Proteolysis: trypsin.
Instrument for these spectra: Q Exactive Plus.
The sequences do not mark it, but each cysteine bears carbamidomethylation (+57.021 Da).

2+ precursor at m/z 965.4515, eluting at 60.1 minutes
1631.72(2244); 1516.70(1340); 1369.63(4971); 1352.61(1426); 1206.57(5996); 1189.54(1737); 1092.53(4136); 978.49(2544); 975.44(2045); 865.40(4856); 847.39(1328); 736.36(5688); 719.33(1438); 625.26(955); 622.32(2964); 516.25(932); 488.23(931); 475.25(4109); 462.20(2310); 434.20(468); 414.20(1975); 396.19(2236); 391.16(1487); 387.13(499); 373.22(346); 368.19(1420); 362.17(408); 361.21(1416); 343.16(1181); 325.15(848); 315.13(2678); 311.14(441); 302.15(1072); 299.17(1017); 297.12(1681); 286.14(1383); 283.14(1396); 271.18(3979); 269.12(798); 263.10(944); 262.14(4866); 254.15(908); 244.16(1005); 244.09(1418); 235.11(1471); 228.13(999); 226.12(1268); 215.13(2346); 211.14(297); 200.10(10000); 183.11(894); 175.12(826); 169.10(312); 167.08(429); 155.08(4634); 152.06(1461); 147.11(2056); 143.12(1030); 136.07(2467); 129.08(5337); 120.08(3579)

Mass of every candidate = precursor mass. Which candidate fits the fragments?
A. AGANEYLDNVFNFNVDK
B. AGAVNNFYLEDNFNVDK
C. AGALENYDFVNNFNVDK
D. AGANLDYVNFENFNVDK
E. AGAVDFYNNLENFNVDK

Candidate E: AGAVDFYNNLENFNVDK.

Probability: 0.99
Labelled peaks: y1 (147.11), y2 (262.14), y3 (361.21), y4 (475.25), y5 (622.32), y6 (736.36), y7 (865.40), y8 (978.49), y9 (1092.53), y10 (1206.57), y11 (1369.63), y12 (1516.70), y13 (1631.72), b3 (200.10), b4 (299.17), b5 (414.20), y6-NH3 (719.33), y7-H2O (847.39), y10-NH3 (1189.54), y11-NH3 (1352.61), b5-H2O (396.19), a4 (271.18), internal NL (228.13), internal DF-CO (235.11), internal EN (244.09), internal DF (263.10), internal FY-CO (283.14), internal AVD (286.14), internal FY (311.14), internal GAVD (343.16), internal VDF (362.17), internal ENF (391.16), imm. F (120.08), imm. Y (136.07)